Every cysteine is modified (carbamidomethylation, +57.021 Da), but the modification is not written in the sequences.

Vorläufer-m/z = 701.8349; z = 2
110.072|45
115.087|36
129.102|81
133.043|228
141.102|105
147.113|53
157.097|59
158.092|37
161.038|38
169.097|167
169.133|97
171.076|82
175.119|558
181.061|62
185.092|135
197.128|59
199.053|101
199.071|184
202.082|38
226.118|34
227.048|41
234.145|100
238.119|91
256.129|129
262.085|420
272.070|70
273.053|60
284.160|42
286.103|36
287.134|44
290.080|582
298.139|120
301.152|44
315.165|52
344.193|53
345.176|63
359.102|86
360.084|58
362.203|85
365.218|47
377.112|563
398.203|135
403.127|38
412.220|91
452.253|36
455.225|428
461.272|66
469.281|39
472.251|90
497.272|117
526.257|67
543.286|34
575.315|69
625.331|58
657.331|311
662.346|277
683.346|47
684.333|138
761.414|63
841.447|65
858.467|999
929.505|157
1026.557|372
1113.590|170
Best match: CESPAPVSNVQSK (confidence 99%)
PTMs: only the fixed ones
Formula: C57H95N17O22S
Calculated monoisotopic mass: 1401.6558 Da
Intensity explained: 68%
Bonds covered: 11 of 12
Neutral mass: 1401.655 Da
Residues whose order the peaks leave open: C1-E2
Fragment assignments: 129.10 is y1-H2O+, 133.04 is a1+, 141.10 is int. PA-CO, 147.11 is y1+, 157.10 is int. SP-CO, 169.10 is int. PA, 169.13 is int. PV-CO, 185.09 is int. SP, 197.13 is int. PV, 202.08 is int. SN, 234.15 is y2+, 238.12 is int. SPA-H2O, 256.13 is int. SPA, 262.09 is a2+, 272.07 is b2-H2O+, 284.16 is int. PVS, 290.08 is b2+, 301.15 is int. VSN, 315.17 is int. VQS, 344.19 is y3-H2O+, 345.18 is y3-NH3+, 359.10 is b3-H2O+, 362.20 is y3+, 365.22 is int. PAPV, 377.11 is b3+, 398.20 is int. PVSN, 452.25 is int. PAPVS, 461.27 is y4+, 497.27 is int. PVSNV, 575.32 is y5+, 625.33 is int. PVSNVQ, 662.35 is y6+, 761.41 is y7+, 841.45 is y8-NH3+, 858.47 is y8+, 929.51 is y9+, 1026.56 is y10+, 1113.59 is y11+

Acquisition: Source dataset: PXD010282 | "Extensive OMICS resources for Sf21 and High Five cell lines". The study's record names Spodoptera frugiperda and Trichoplusia ni. Sample details: strain: Sf21; material: cells; extract: tryptic peptides, high pH reversed-phase prefractionated; method: MaxQuant Andromeda peak list, HCD FTMS. Protein cleavage by trypsin. These are deconvoluted peaks, so an ion of higher charge, the precursor included, can appear at its 1+ m/z.